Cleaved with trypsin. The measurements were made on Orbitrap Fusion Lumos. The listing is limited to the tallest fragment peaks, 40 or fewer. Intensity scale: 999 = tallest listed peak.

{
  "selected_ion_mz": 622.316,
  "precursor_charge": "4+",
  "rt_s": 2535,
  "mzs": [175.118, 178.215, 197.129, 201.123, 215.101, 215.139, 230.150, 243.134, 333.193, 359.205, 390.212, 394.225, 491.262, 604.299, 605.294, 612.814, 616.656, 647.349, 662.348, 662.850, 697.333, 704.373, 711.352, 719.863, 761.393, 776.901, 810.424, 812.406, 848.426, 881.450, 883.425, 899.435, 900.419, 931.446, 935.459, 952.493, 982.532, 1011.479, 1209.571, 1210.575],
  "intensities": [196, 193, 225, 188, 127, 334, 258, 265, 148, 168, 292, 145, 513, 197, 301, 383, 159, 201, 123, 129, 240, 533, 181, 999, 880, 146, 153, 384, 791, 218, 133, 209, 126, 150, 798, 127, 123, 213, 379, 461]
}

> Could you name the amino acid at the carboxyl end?
Lysine, i.e. K.

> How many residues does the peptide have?
A total of 24 residues.

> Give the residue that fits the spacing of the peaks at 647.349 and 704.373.
Gap: 57.024 | Match: glycine (G) | Residue mass: 57.021

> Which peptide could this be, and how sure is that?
{"KTPVKEPNSENVDISSGGGVTGWK": "99%"}

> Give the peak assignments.
y2 = 333.193, y3 = 390.212, y4 = 491.262, y6 = 647.349, y7 = 704.373, y8 = 761.393, y9 = 848.426, y10 = 935.459, b2 = 230.150, b11++ = 612.814, b12++ = 662.348, b13++ = 719.863, b11-NH3++ = 604.299, b13-NH3++ = 711.352, b17-NH3++ = 883.425, PV internal = 197.129, IS internal = 201.123, VD internal = 215.101, b12++ 13C = 662.850
Probable second peptide in the scan: LEATLQEEAAIQQEHR (3+), giving y1 = 175.118, b2 = 243.134, y5 = 697.333, y6 = 810.424, y8 = 952.493, y10 = 1210.575